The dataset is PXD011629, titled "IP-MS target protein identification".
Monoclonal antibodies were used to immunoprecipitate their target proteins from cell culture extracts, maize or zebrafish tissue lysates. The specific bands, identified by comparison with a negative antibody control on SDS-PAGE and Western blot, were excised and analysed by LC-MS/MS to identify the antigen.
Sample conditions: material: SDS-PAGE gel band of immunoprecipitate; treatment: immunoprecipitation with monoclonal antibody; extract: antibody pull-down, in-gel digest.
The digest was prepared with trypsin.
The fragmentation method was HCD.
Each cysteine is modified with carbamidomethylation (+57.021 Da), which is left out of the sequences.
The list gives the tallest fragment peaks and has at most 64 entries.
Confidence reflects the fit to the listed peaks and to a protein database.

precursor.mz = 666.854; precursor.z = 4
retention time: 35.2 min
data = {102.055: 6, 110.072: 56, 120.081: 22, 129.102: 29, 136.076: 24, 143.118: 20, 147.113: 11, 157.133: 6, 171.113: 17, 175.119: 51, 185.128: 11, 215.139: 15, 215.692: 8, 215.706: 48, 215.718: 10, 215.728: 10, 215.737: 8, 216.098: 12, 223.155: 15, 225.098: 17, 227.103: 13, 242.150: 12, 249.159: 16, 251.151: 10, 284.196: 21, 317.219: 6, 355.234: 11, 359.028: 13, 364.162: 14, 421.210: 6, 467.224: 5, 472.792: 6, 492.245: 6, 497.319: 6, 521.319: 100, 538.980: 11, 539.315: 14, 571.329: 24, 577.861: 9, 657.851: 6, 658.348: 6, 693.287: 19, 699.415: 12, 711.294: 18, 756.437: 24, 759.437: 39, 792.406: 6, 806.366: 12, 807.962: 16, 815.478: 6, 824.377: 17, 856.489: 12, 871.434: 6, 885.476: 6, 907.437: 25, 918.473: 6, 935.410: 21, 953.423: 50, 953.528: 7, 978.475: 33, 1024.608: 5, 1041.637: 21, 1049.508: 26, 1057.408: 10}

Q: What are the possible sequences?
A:
#1 ELSHEDLEPPPEHIPPPPRPPKR (very high)

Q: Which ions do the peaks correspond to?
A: 102.055 -> a1, 110.072 -> imm H, 175.119 -> y1, 215.139 -> a2, 223.155 -> int. HI-CO, 225.098 -> int. SH, 227.103 -> int. EP, 251.151 -> int. HI, 364.162 -> int. PEH, 421.210 -> int. EPPP, 467.224 -> b4, 472.792 -> y8++, 497.319 -> y4, 521.319 -> y9++, 538.980 -> y14+++, 539.315 -> y14+++ isotope, 571.329 -> y15+++, 577.861 -> y10++, 693.287 -> b6-H2O, 711.294 -> b6, 759.437 -> y13++, 806.366 -> b7-H2O, 807.962 -> y14++, 824.377 -> b7, 856.489 -> y15++, 935.410 -> b8-H2O, 953.423 -> b8, 1024.608 -> y9-NH3, 1041.637 -> y9

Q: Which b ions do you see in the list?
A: b4, b6, b7 and b8.

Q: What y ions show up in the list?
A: y1, y4, y8, y9, y10, y13, y14 and y15.

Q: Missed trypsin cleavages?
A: The enzyme failed to cut after K22, giving a count of 1.

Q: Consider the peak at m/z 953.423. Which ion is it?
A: m/z 953.423 is b8: the first 8 residues (ELSHEDLE), charge 1+.